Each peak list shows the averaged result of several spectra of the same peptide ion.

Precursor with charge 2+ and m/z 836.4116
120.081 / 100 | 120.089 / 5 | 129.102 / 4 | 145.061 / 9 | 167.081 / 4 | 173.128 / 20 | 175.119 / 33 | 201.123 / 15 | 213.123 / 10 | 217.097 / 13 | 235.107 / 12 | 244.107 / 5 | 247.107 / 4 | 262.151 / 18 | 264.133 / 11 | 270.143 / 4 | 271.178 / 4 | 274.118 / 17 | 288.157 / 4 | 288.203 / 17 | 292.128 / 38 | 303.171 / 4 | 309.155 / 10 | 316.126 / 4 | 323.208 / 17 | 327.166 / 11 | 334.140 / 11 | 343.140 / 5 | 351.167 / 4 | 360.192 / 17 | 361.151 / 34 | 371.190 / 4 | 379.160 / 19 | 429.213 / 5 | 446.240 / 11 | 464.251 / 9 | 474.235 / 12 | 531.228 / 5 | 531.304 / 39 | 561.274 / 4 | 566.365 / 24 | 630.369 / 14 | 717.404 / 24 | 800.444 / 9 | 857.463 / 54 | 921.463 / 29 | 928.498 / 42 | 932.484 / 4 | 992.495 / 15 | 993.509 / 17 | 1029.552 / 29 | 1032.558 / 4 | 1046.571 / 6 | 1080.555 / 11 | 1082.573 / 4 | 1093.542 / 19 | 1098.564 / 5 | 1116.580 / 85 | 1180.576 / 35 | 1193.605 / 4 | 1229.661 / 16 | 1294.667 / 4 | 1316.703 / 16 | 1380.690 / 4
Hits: {"SGFSLSTAGM(+15.99)SVGWIR": 0.99}
Modified residues: oxidation on M10 | Calculated monoisotopic mass: 1670.8086 Da | Stretches of unproven order: S1-G2, G9-M10, G13-W14
Identified fragments:
| m/z | ion |
|---|---|
| 120.081 | imm F |
| 1116.580 | y11-CH4SO |
| 857.463 | y8-CH4SO |
| 928.498 | y9-CH4SO |
| 531.304 | y4 |
| 292.128 | b3 |
| 1180.576 | y11 |
| 361.151 | b4-H2O |
| 175.119 | y1 |
| 1029.552 | y10-CH4SO |
| 921.463 | y8 |
| 717.404 | y6 |
| 173.128 | internal SL-CO |
| 379.160 | b4 |
| 1093.542 | y10 |
| 288.203 | y2 |
| 993.509 | y9 isotope |
| 274.118 | b3-H2O |
| 1229.661 | y12-CH4SO |
| 1316.703 | y13-CH4SO |
| 201.123 | internal SL |
| 992.495 | y9 |
| 630.369 | y5 |
| 217.097 | internal FS-H2O |
| 474.235 | b5-H2O |
| 235.107 | internal FS |
| 264.133 | a3 |
| 334.140 | internal M(+15.99)SV |
| 145.061 | b2 |
| 800.444 | y7-CH4SO |
| 244.107 | internal GW |
| 1380.690 | y13 |
| 270.143 | internal SLS-H2O |
| 271.178 | y2-NH3 |
| 288.157 | internal SLS |
| 351.167 | a4 |

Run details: Peptide fragmentation: HCD.